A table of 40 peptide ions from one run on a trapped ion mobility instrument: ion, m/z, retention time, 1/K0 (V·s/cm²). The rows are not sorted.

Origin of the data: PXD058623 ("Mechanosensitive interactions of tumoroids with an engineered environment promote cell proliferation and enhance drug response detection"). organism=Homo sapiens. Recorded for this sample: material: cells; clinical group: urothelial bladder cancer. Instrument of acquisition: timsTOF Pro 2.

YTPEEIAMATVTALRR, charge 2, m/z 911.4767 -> 1/K0 1.180, RT 39.3 min
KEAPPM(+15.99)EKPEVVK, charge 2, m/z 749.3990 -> 1/K0 0.958, RT 7.3 min
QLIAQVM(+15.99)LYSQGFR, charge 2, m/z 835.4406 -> 1/K0 1.039, RT 33.4 min
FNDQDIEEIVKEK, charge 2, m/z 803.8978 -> 1/K0 1.057, RT 28.3 min
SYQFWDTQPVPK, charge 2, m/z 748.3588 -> 1/K0 0.976, RT 29.7 min
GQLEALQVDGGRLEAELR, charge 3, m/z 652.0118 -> 1/K0 0.881, RT 31.5 min
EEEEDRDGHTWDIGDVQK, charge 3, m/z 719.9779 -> 1/K0 0.855, RT 17.1 min
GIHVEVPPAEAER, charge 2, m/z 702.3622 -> 1/K0 0.955, RT 16.7 min
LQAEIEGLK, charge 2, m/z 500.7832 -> 1/K0 0.799, RT 20.3 min
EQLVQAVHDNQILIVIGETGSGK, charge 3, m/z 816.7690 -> 1/K0 1.044, RT 35.1 min
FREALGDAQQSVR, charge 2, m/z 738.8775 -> 1/K0 0.967, RT 12.9 min
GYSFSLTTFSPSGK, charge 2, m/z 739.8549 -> 1/K0 0.954, RT 33.0 min
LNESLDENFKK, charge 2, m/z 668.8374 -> 1/K0 0.933, RT 14.2 min
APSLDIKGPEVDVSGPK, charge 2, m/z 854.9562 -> 1/K0 1.054, RT 24.5 min
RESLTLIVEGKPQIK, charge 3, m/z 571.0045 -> 1/K0 0.870, RT 22.1 min
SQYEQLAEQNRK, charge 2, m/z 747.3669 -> 1/K0 0.989, RT 9.9 min
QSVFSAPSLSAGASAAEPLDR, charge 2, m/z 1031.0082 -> 1/K0 1.150, RT 31.0 min
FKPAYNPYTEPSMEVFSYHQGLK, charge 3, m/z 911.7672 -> 1/K0 1.076, RT 30.1 min
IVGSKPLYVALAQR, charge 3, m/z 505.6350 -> 1/K0 0.801, RT 25.6 min
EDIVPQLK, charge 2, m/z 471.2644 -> 1/K0 0.786, RT 22.6 min
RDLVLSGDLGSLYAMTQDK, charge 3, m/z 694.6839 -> 1/K0 0.942, RT 35.4 min
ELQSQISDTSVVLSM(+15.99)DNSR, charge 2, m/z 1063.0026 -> 1/K0 1.144, RT 26.0 min
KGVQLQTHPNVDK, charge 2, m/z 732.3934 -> 1/K0 0.965, RT 8.4 min
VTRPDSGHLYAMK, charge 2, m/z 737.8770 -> 1/K0 0.969, RT 11.5 min
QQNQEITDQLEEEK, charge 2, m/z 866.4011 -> 1/K0 1.027, RT 17.3 min
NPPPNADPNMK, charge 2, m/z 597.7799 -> 1/K0 0.846, RT 8.2 min
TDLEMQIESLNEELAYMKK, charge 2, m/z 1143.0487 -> 1/K0 1.241, RT 38.5 min
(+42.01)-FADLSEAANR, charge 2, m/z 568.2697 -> 1/K0 0.860, RT 17.7 min
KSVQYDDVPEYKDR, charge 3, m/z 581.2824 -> 1/K0 0.810, RT 11.5 min
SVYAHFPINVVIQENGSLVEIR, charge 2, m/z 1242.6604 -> 1/K0 1.240, RT 37.7 min
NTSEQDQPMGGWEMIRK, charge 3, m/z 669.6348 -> 1/K0 0.883, RT 24.7 min
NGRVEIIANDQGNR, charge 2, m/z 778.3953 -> 1/K0 0.967, RT 11.2 min
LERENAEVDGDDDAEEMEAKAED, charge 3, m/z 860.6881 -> 1/K0 0.911, RT 16.3 min
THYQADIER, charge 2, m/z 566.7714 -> 1/K0 0.860, RT 8.5 min
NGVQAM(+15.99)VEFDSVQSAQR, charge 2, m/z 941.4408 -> 1/K0 1.082, RT 21.6 min
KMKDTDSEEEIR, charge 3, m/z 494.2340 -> 1/K0 0.764, RT 6.7 min
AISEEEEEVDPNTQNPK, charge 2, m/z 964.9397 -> 1/K0 1.052, RT 13.3 min
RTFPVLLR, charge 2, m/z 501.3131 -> 1/K0 0.831, RT 23.9 min
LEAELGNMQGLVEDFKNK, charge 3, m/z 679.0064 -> 1/K0 0.911, RT 34.0 min
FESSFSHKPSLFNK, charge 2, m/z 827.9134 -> 1/K0 1.047, RT 18.7 min